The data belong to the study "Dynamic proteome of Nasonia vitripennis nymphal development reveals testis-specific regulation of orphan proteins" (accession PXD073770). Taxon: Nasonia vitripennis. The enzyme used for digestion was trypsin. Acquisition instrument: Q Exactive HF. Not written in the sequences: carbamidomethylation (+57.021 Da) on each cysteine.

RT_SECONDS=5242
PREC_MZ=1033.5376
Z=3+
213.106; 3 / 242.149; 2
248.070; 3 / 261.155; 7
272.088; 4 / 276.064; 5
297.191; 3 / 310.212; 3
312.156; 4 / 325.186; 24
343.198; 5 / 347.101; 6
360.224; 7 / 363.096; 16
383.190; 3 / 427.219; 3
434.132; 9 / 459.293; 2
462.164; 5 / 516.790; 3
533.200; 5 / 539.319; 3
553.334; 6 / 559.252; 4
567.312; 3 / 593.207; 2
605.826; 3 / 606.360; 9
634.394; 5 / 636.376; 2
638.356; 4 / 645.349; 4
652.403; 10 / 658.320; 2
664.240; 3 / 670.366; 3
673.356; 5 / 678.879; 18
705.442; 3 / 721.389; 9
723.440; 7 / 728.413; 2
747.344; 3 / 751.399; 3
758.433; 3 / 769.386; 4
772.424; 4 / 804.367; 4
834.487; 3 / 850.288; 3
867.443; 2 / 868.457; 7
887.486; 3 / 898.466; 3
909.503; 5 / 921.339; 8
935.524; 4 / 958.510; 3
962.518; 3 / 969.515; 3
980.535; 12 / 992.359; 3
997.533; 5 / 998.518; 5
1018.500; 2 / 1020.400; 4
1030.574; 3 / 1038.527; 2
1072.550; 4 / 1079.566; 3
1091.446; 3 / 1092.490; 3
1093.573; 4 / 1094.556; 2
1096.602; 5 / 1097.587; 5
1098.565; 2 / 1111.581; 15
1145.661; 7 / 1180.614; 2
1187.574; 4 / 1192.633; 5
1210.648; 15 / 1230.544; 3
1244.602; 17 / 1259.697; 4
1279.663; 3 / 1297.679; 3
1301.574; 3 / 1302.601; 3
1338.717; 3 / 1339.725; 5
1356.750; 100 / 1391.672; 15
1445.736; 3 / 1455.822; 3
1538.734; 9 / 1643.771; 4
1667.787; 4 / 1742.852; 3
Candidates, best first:
* IGATPIVAGEAMVSCDAVPNLPTIDFVVGGK, high
Chemical formula: C137H224N34O43S2
Calculated mass: 3097.5828 Da
Precursor mass error: +2.6 ppm
Cleavages seen: 21 of 30
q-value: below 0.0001
Protein: Peptidase A1 domain-containing protein (100114169, A0A7M7G1X4)
Location: 289-319
Species: Nasonia vitripennis
Observed mass: 3097.591 Da
Stretches of unproven order: I1-A3, P5-I6, G9-E10, C15-A17, T23-I24, G29-K31
Ions assigned: 242.149 (b(3)) | 248.070 (internal SC) | 261.155 (y(3)) | 276.064 (internal CD) | 310.212 (internal PIV) | 325.186 (b(4)-H2O) | 343.198 (b(4)) | 347.101 (internal CDA) | 360.224 (y(4)) | 363.096 (internal SCD) | 383.190 (internal DAVP) | 427.219 (internal PTID) | 434.132 (internal SCDA) | 459.293 (y(5)) | 462.164 (internal VSCD) | 516.790 (y(10) 2+) | 553.334 (b(6)) | 567.312 (internal PIVAGE) | 606.360 (y(6)) | 634.394 (b(7)-H2O) | 652.403 (b(7)) | 670.366 (y(13)-NH3 2+) | 673.356 (internal PTIDFV) | 678.879 (y(13) 2+) | 721.389 (y(7)) | 723.440 (b(8)) | 728.413 (y(14) 2+) | 909.503 (b(10)) | 935.524 (y(9)) | 980.535 (b(11)) | 1093.573 (b(12)-H2O) | 1111.581 (b(12)) | 1145.661 (y(11)) | 1192.633 (b(13)-H2O) | 1210.648 (b(13)) | 1259.697 (y(12)) | 1279.663 (b(14)-H2O) | 1297.679 (b(14)) | 1339.725 (y(13)-NH3) | 1356.750 (y(13)) | 1455.822 (y(14)) | 1643.771 (b(17)) | 1742.852 (b(18))
Probably co-isolated: ESLAEFFGDNAELNWVAR, 2+, precursor 1034.50. Ions: 645.349 (y(5)) | 758.433 (y(6)) | 958.510 (y(8)) | 1072.550 (y(9)) | 1187.574 (y(10)) | 1244.602 (y(11)) | 1391.672 (y(12)) | 1538.734 (y(13)) | 1667.787 (y(14))